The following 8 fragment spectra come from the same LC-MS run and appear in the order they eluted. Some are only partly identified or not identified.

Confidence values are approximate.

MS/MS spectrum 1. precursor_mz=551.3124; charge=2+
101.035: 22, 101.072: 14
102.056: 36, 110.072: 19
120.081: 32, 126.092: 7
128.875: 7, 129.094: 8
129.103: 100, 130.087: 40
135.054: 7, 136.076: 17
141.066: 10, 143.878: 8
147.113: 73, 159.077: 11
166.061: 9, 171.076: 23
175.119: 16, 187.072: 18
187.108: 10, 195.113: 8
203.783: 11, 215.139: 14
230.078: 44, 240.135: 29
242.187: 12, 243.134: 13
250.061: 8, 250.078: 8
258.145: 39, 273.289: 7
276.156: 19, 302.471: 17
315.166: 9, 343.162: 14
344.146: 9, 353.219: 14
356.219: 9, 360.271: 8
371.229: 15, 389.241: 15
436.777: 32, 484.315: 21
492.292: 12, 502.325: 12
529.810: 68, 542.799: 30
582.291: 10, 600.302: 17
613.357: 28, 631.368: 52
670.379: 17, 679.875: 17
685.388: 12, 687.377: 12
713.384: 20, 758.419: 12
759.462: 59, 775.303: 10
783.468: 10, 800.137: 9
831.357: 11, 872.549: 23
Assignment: [Carbamyl]-GELKELLEK (very likely)
Molecular formula: C48H84N12O17
Theoretical neutral mass: 1100.6077 Da
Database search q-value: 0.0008
Order not fixed by the main ion series: none
Annotation:
101.035: 22 b1, 101.072: 14 unassigned
102.056: 36 imm. E, 110.072: 19 unassigned
120.081: 32 unassigned, 126.092: 7 unassigned
128.875: 7 unassigned, 129.094: 8 unassigned
129.103: 100 y1-H2O, 130.087: 40 y1-NH3
135.054: 7 unassigned, 136.076: 17 unassigned
141.066: 10 unassigned, 143.878: 8 unassigned
147.113: 73 y1, 159.077: 11 unassigned
166.061: 9 unassigned, 171.076: 23 unassigned
175.119: 16 unassigned, 187.072: 18 unassigned
187.108: 10 unassigned, 195.113: 8 unassigned
203.783: 11 unassigned, 215.139: 14 internal EL-CO
230.078: 44 b2, 240.135: 29 unassigned
242.187: 12 internal LK, 243.134: 13 internal EL
250.061: 8 unassigned, 250.078: 8 unassigned
258.145: 39 y2-H2O, 273.289: 7 unassigned
276.156: 19 y2, 302.471: 17 unassigned
315.166: 9 a3, 343.162: 14 b3
344.146: 9 unassigned, 353.219: 14 unassigned
356.219: 9 internal ELL, 360.271: 8 unassigned
371.229: 15 y3-H2O, 389.241: 15 y3
436.777: 32 y7²⁺, 484.315: 21 y4-H2O
492.292: 12 y8-H2O²⁺, 502.325: 12 y4
529.810: 68 unassigned, 542.799: 30 prec-NH3²⁺
582.291: 10 b5-H2O, 600.302: 17 b5
613.357: 28 y5-H2O, 631.368: 52 y5
670.379: 17 unassigned, 679.875: 17 unassigned
685.388: 12 a6, 687.377: 12 unassigned
713.384: 20 b6, 758.419: 12 unassigned
759.462: 59 y6, 775.303: 10 unassigned
783.468: 10 unassigned, 800.137: 9 unassigned
831.357: 11 unassigned, 872.549: 23 y7

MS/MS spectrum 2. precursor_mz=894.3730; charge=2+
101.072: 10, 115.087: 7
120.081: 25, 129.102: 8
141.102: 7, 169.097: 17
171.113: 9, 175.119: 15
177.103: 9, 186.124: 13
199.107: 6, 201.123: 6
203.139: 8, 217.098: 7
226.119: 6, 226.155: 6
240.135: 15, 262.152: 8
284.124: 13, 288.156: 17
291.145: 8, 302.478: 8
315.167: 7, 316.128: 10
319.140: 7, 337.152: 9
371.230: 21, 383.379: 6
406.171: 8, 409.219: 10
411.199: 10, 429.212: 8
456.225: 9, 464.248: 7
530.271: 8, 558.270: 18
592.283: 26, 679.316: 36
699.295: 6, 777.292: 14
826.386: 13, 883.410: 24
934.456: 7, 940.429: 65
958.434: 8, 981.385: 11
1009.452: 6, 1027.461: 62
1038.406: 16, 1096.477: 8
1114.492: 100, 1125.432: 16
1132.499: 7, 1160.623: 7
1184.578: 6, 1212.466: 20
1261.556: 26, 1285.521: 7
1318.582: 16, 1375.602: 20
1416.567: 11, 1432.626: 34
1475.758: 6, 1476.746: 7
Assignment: GSLGGGFSSGGFSGGS[Phospho]FSR (very likely)
Molecular formula: C73H107N22O29P
Theoretical neutral mass: 1786.7312 Da
Order not fixed by the main ion series: G1-G4, G11-F12, S13-S16
Annotation:
101.072: 10 unassigned, 115.087: 7 unassigned
120.081: 25 imm. F, 129.102: 8 unassigned
141.102: 7 unassigned, 169.097: 17 unassigned
171.113: 9 internal LG, 175.119: 15 y1
177.103: 9 unassigned, 186.124: 13 unassigned
199.107: 6 unassigned, 201.123: 6 internal SL
203.139: 8 unassigned, 217.098: 7 unassigned
226.119: 6 unassigned, 226.155: 6 unassigned
240.135: 15 b3-H2O, 262.152: 8 y2
284.124: 13 unassigned, 288.156: 17 unassigned
291.145: 8 unassigned, 302.478: 8 unassigned
315.167: 7 b4, 316.128: 10 unassigned
319.140: 7 internal GGGF, 337.152: 9 unassigned
371.230: 21 unassigned, 383.379: 6 unassigned
406.171: 8 unassigned, 409.219: 10 y3
411.199: 10 b6-H2O, 429.212: 8 b6
456.225: 9 unassigned, 464.248: 7 unassigned
530.271: 8 unassigned, 558.270: 18 b7-H2O
592.283: 26 y6-H3PO4, 679.316: 36 y7-H3PO4
699.295: 6 unassigned, 777.292: 14 y7
826.386: 13 y8-H3PO4, 883.410: 24 y9-H3PO4
934.456: 7 unassigned, 940.429: 65 y10-H3PO4
958.434: 8 unassigned, 981.385: 11 y9
1009.452: 6 unassigned, 1027.461: 62 y11-H3PO4
1038.406: 16 y10, 1096.477: 8 unassigned
1114.492: 100 y12-H3PO4, 1125.432: 16 y11
1132.499: 7 unassigned, 1160.623: 7 unassigned
1184.578: 6 unassigned, 1212.466: 20 y12
1261.556: 26 y13-H3PO4, 1285.521: 7 unassigned
1318.582: 16 y14-H3PO4, 1375.602: 20 y15-H3PO4
1416.567: 11 y14, 1432.626: 34 y16-H3PO4
1475.758: 6 unassigned, 1476.746: 7 unassigned

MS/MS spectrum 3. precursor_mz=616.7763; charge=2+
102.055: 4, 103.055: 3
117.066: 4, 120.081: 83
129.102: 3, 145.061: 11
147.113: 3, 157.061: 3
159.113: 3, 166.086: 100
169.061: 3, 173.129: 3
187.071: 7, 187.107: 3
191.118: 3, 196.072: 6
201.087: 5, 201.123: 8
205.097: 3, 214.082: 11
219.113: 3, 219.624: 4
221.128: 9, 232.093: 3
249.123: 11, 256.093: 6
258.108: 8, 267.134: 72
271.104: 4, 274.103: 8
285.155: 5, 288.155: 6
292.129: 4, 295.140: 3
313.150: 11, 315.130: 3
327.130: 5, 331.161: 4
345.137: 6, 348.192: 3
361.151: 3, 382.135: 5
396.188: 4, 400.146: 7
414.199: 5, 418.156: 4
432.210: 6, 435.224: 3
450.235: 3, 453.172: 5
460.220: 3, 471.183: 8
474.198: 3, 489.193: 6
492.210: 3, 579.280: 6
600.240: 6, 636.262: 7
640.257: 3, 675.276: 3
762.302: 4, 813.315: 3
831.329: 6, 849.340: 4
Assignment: GSSGEAFGSSVTF (near certain)
Molecular formula: C53H77N13O21
Theoretical neutral mass: 1231.5357 Da
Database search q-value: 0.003
Order not fixed by the main ion series: G1-S2, G4-E5, G8-V11
Annotation:
102.055: 4 imm. E, 103.055: 3 unassigned
117.066: 4 a2, 120.081: 83 imm. F
129.102: 3 unassigned, 145.061: 11 b2
147.113: 3 unassigned, 157.061: 3 unassigned
159.113: 3 internal SV-CO, 166.086: 100 y1
169.061: 3 internal GE-H2O, 173.129: 3 internal VT-CO
187.071: 7 internal GE, 187.107: 3 internal SV
191.118: 3 internal AF-CO, 196.072: 6 unassigned
201.087: 5 internal EA, 201.123: 8 internal VT
205.097: 3 internal FG, 214.082: 11 b3-H2O
219.113: 3 internal AF, 219.624: 4 unassigned
221.128: 9 unassigned, 232.093: 3 b3
249.123: 11 y2-H2O, 256.093: 6 internal SGE-H2O
258.108: 8 internal GEA, 267.134: 72 y2
271.104: 4 b4-H2O, 274.103: 8 internal SGE
285.155: 5 unassigned, 288.155: 6 internal SVT
292.129: 4 internal FGS, 295.140: 3 unassigned
313.150: 11 unassigned, 315.130: 3 unassigned
327.130: 5 unassigned, 331.161: 4 internal GSSV
345.137: 6 internal SGEA, 348.192: 3 y3-H2O
361.151: 3 unassigned, 382.135: 5 unassigned
396.188: 4 unassigned, 400.146: 7 b5-H2O
414.199: 5 unassigned, 418.156: 4 b5
432.210: 6 unassigned, 435.224: 3 y4-H2O
450.235: 3 unassigned, 453.172: 5 unassigned
460.220: 3 unassigned, 471.183: 8 b6-H2O
474.198: 3 unassigned, 489.193: 6 b6
492.210: 3 unassigned, 579.280: 6 y6-H2O
600.240: 6 unassigned, 636.262: 7 b7
640.257: 3 unassigned, 675.276: 3 b8-H2O
762.302: 4 b9-H2O, 813.315: 3 unassigned
831.329: 6 unassigned, 849.340: 4 b10-H2O

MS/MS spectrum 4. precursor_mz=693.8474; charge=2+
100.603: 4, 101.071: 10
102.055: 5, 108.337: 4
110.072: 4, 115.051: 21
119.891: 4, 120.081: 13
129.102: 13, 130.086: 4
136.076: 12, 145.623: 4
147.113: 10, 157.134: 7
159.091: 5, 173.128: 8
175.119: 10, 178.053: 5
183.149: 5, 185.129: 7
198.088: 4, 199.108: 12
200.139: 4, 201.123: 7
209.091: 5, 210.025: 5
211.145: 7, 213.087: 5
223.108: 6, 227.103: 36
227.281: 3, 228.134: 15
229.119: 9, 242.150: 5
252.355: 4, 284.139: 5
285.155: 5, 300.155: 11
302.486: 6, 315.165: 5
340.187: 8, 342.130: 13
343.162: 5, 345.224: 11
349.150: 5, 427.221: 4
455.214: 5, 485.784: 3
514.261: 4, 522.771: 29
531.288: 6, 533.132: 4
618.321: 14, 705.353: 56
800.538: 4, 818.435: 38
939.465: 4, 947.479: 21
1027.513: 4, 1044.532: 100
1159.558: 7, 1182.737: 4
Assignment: [Carbamyl]-ALDPEISSGEGLR (very likely)
Molecular formula: C57H95N17O23
Theoretical neutral mass: 1385.6787 Da
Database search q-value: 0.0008
Order not fixed by the main ion series: G9-E10, G11-L12
Annotation:
100.603: 4 unassigned, 101.071: 10 unassigned
102.055: 5 imm. E, 108.337: 4 unassigned
110.072: 4 unassigned, 115.051: 21 b1
119.891: 4 unassigned, 120.081: 13 unassigned
129.102: 13 unassigned, 130.086: 4 unassigned
136.076: 12 unassigned, 145.623: 4 unassigned
147.113: 10 unassigned, 157.134: 7 unassigned
159.091: 5 unassigned, 173.128: 8 internal IS-CO
175.119: 10 y1, 178.053: 5 unassigned
183.149: 5 unassigned, 185.129: 7 unassigned
198.088: 4 unassigned, 199.108: 12 internal PE-CO
200.139: 4 a2, 201.123: 7 internal IS
209.091: 5 internal PE-H2O, 210.025: 5 unassigned
211.145: 7 unassigned, 213.087: 5 internal DP
223.108: 6 unassigned, 227.103: 36 internal PE
227.281: 3 unassigned, 228.134: 15 b2
229.119: 9 internal LD, 242.150: 5 unassigned
252.355: 4 unassigned, 284.139: 5 unassigned
285.155: 5 unassigned, 300.155: 11 internal EGL
302.486: 6 unassigned, 315.165: 5 a3
340.187: 8 internal PEI, 342.130: 13 internal DPE
343.162: 5 b3, 345.224: 11 y3
349.150: 5 unassigned, 427.221: 4 internal PEIS
455.214: 5 internal LDPE, 485.784: 3 unassigned
514.261: 4 y5-NH3, 522.771: 29 y10²⁺
531.288: 6 y5, 533.132: 4 unassigned
618.321: 14 y6, 705.353: 56 y7
800.538: 4 unassigned, 818.435: 38 y8
939.465: 4 unassigned, 947.479: 21 y9
1027.513: 4 y10-NH3, 1044.532: 100 y10
1159.558: 7 y11, 1182.737: 4 unassigned

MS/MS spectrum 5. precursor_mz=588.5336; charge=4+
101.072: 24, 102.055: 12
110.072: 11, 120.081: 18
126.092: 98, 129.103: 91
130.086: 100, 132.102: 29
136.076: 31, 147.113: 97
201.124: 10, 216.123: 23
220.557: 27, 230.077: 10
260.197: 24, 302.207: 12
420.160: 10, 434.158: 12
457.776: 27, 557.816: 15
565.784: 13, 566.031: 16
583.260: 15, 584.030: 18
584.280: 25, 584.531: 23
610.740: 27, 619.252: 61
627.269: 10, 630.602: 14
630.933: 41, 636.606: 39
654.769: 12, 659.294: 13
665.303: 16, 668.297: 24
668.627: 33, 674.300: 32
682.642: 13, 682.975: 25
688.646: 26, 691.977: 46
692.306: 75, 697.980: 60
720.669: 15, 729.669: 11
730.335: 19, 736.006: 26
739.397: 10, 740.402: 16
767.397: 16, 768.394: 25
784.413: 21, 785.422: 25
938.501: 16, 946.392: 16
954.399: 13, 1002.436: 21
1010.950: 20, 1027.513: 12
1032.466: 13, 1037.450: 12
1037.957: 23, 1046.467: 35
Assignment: QC[Carbamidomethyl]ANLQNAIADAEQRGELALK and a calcium ion in place of two protons (+37.947 Da), position not fixed by the fragments (toss-up)
Annotation:
101.072: 24 a1, 102.055: 12 imm. E
110.072: 11 unassigned, 120.081: 18 unassigned
126.092: 98 unassigned, 129.103: 91 y1-H2O
130.086: 100 y1-NH3, 132.102: 29 unassigned
136.076: 31 unassigned, 147.113: 97 y1
201.124: 10 unassigned, 216.123: 23 unassigned
220.557: 27 unassigned, 230.077: 10 unassigned
260.197: 24 y2, 302.207: 12 unassigned
420.160: 10 unassigned, 434.158: 12 unassigned
457.776: 27 y8²⁺, 557.816: 15 y10²⁺
565.784: 13 unassigned, 566.031: 16 unassigned
583.260: 15 unassigned, 584.030: 18 prec-H2O⁴⁺
584.280: 25 prec-NH3⁴⁺, 584.531: 23 prec-NH3⁴⁺ isotope
610.740: 27 unassigned, 619.252: 61 unassigned
627.269: 10 unassigned, 630.602: 14 unassigned
630.933: 41 unassigned, 636.606: 39 unassigned
654.769: 12 unassigned, 659.294: 13 unassigned
665.303: 16 unassigned, 668.297: 24 unassigned
668.627: 33 unassigned, 674.300: 32 unassigned
682.642: 13 unassigned, 682.975: 25 unassigned
688.646: 26 unassigned, 691.977: 46 unassigned
692.306: 75 unassigned, 697.980: 60 unassigned
720.669: 15 unassigned, 729.669: 11 unassigned
730.335: 19 unassigned, 736.006: 26 unassigned
739.397: 10 unassigned, 740.402: 16 unassigned
767.397: 16 unassigned, 768.394: 25 unassigned
784.413: 21 unassigned, 785.422: 25 unassigned
938.501: 16 unassigned, 946.392: 16 unassigned
954.399: 13 b17²⁺, 1002.436: 21 b18-NH3²⁺
1010.950: 20 b18²⁺, 1027.513: 12 unassigned
1032.466: 13 unassigned, 1037.450: 12 b19-H2O²⁺
1037.957: 23 b19-NH3²⁺, 1046.467: 35 b19²⁺

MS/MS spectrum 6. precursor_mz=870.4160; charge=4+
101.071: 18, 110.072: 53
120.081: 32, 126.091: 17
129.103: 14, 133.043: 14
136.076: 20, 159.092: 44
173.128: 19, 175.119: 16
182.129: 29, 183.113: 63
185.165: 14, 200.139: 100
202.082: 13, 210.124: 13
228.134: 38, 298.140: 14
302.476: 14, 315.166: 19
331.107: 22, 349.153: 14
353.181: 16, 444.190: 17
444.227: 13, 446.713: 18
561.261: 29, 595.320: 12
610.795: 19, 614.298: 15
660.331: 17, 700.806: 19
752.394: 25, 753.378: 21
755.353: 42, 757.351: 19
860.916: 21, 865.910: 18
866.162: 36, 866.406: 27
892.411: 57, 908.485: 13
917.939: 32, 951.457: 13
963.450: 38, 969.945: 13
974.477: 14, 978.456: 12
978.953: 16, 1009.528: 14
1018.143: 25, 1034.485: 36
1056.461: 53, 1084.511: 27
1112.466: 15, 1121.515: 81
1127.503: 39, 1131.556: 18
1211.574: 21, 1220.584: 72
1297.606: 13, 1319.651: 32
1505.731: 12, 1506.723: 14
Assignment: KNKFANTMEFVEDYLN[Deamidated]NVVSEAVPFANEEK with an M+1 precursor (long shot); else KNKFANTMEFVEDYLNN[Deamidated]VVSEAVPFANEEK with an M+1 precursor (long shot)
Annotation, assuming the first:
101.071: 18 unassigned, 110.072: 53 unassigned
120.081: 32 imm. F, 126.091: 17 unassigned
129.103: 14 y1-H2O, 133.043: 14 unassigned
136.076: 20 imm. Y, 159.092: 44 unassigned
173.128: 19 unassigned, 175.119: 16 unassigned
182.129: 29 unassigned, 183.113: 63 unassigned
185.165: 14 unassigned, 200.139: 100 unassigned
202.082: 13 unassigned, 210.124: 13 unassigned
228.134: 38 unassigned, 298.140: 14 unassigned
302.476: 14 unassigned, 315.166: 19 unassigned
331.107: 22 unassigned, 349.153: 14 unassigned
353.181: 16 unassigned, 444.190: 17 unassigned
444.227: 13 unassigned, 446.713: 18 unassigned
561.261: 29 unassigned, 595.320: 12 unassigned
610.795: 19 y11²⁺, 614.298: 15 unassigned
660.331: 17 y12²⁺, 700.806: 19 unassigned
752.394: 25 unassigned, 753.378: 21 unassigned
755.353: 42 unassigned, 757.351: 19 unassigned
860.916: 21 unassigned, 865.910: 18 prec-NH3⁴⁺
866.162: 36 prec-NH3⁴⁺ isotope, 866.406: 27 prec-NH3⁴⁺ 2nd isotope
892.411: 57 unassigned, 908.485: 13 unassigned
917.939: 32 unassigned, 951.457: 13 unassigned
963.450: 38 unassigned, 969.945: 13 unassigned
974.477: 14 unassigned, 978.456: 12 unassigned
978.953: 16 unassigned, 1009.528: 14 unassigned
1018.143: 25 unassigned, 1034.485: 36 unassigned
1056.461: 53 unassigned, 1084.511: 27 y19²⁺
1112.466: 15 unassigned, 1121.515: 81 unassigned
1127.503: 39 unassigned, 1131.556: 18 unassigned
1211.574: 21 unassigned, 1220.584: 72 y11
1297.606: 13 unassigned, 1319.651: 32 y12
1505.731: 12 unassigned, 1506.723: 14 unassigned

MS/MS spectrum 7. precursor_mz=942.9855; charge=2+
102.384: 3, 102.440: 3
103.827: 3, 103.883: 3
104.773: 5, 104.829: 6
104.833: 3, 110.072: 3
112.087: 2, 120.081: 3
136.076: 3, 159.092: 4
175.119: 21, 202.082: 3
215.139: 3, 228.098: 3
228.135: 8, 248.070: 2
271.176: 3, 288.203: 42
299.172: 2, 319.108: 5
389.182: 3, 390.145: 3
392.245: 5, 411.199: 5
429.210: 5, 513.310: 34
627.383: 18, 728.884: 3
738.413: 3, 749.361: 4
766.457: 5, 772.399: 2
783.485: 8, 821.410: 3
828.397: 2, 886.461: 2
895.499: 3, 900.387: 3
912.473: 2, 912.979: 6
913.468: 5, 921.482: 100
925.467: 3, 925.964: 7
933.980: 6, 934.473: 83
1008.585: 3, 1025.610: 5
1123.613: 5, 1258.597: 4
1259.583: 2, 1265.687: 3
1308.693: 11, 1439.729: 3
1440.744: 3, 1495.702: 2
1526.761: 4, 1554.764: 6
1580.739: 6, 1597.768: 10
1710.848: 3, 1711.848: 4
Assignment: [Carbamyl]-ALNSMGQDLERPLELR (very likely)
Molecular formula: C78H133N25O27S
Theoretical neutral mass: 1883.9523 Da
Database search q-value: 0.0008
Order not fixed by the main ion series: A1-L2, M5-D8, L9-E10, P12-E14
Annotation:
102.384: 3 unassigned, 102.440: 3 unassigned
103.827: 3 unassigned, 103.883: 3 unassigned
104.773: 5 unassigned, 104.829: 6 unassigned
104.833: 3 unassigned, 110.072: 3 unassigned
112.087: 2 imm. R-NH3, 120.081: 3 unassigned
136.076: 3 unassigned, 159.092: 4 unassigned
175.119: 21 y1, 202.082: 3 internal NS
215.139: 3 unassigned, 228.098: 3 unassigned
228.135: 8 b2, 248.070: 2 unassigned
271.176: 3 y2-NH3, 288.203: 42 y2
299.172: 2 unassigned, 319.108: 5 unassigned
389.182: 3 unassigned, 390.145: 3 internal NSMG
392.245: 5 unassigned, 411.199: 5 b4-H2O
429.210: 5 b4, 513.310: 34 y8²⁺
627.383: 18 y5, 728.884: 3 y12²⁺
738.413: 3 unassigned, 749.361: 4 unassigned
766.457: 5 y6-NH3, 772.399: 2 y13²⁺
783.485: 8 y6, 821.410: 3 unassigned
828.397: 2 unassigned, 886.461: 2 unassigned
895.499: 3 y7-NH3, 900.387: 3 unassigned
912.473: 2 unassigned, 912.979: 6 unassigned
913.468: 5 unassigned, 921.482: 100 unassigned
925.467: 3 unassigned, 925.964: 7 unassigned
933.980: 6 prec-H2O²⁺, 934.473: 83 prec-NH3²⁺
1008.585: 3 y8-NH3, 1025.610: 5 y8
1123.613: 5 y9-NH3, 1258.597: 4 b11
1259.583: 2 unassigned, 1265.687: 3 unassigned
1308.693: 11 y11-NH3, 1439.729: 3 y12-NH3
1440.744: 3 y12-NH3 isotope, 1495.702: 2 unassigned
1526.761: 4 y13-NH3, 1554.764: 6 unassigned
1580.739: 6 b14-NH3, 1597.768: 10 b14
1710.848: 3 b15, 1711.848: 4 b15 isotope

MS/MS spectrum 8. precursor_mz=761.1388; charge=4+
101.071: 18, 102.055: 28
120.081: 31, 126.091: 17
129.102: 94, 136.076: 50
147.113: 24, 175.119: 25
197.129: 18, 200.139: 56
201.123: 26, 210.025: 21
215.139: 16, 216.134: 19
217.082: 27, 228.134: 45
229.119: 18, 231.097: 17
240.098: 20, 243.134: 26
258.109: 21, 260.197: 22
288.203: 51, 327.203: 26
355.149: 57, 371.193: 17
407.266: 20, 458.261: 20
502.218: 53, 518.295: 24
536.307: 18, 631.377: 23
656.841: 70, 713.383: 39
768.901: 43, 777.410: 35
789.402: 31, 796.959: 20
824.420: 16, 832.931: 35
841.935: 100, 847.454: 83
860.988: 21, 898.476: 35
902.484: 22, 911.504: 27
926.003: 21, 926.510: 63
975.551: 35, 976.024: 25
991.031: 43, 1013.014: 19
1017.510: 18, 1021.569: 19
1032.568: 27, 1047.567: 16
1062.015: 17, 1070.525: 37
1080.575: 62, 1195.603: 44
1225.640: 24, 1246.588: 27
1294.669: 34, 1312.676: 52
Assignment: SKELTTEIDNN[Deamidated]IEQISSYKSEITELR (toss-up); else SKELTTEIDN[Deamidated]NIEQISSYKSEITELR (long shot)
Annotation, assuming the first:
101.071: 18 imm. Q, 102.055: 28 imm. E
120.081: 31 unassigned, 126.091: 17 unassigned
129.102: 94 unassigned, 136.076: 50 imm. Y
147.113: 24 unassigned, 175.119: 25 y1
197.129: 18 internal LT-H2O, 200.139: 56 unassigned
201.123: 26 internal IS, 210.025: 21 unassigned
215.139: 16 internal LT, 216.134: 19 b2
217.082: 27 internal SE, 228.134: 45 unassigned
229.119: 18 internal ID, 231.097: 17 internal TE
240.098: 20 internal EQ-H2O, 243.134: 26 internal EL
258.109: 21 internal EQ, 260.197: 22 unassigned
288.203: 51 y2, 327.203: 26 unassigned
355.149: 57 unassigned, 371.193: 17 internal IEQ
407.266: 20 unassigned, 458.261: 20 b4
502.218: 53 unassigned, 518.295: 24 y4
536.307: 18 unassigned, 631.377: 23 y5
656.841: 70 y11²⁺, 713.383: 39 y12²⁺
768.901: 43 y13-NH3²⁺, 777.410: 35 y13²⁺
789.402: 31 b7, 796.959: 20 unassigned
824.420: 16 unassigned, 832.931: 35 y14-H2O²⁺
841.935: 100 y14²⁺, 847.454: 83 y7
860.988: 21 unassigned, 898.476: 35 y15²⁺
902.484: 22 b8, 911.504: 27 unassigned
926.003: 21 unassigned, 926.510: 63 unassigned
975.551: 35 y8, 976.024: 25 unassigned
991.031: 43 unassigned, 1013.014: 19 y17²⁺
1017.510: 18 b9, 1021.569: 19 unassigned
1032.568: 27 unassigned, 1047.567: 16 unassigned
1062.015: 17 y18-NH3²⁺, 1070.525: 37 y18²⁺
1080.575: 62 unassigned, 1195.603: 44 unassigned
1225.640: 24 y10, 1246.588: 27 b11
1294.669: 34 y11-H2O, 1312.676: 52 y11

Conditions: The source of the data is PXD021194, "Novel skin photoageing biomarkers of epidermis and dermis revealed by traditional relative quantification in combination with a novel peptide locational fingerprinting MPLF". Sample species: Homo sapiens. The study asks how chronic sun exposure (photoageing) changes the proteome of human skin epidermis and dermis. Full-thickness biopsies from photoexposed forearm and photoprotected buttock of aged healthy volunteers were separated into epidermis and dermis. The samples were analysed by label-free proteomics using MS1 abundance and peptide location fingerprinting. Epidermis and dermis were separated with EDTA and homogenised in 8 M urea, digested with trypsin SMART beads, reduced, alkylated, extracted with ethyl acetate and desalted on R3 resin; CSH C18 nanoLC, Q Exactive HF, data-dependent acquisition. Recorded for this sample: material: skin epidermis. Protease used: trypsin. MS/MS fragmentation: HCD.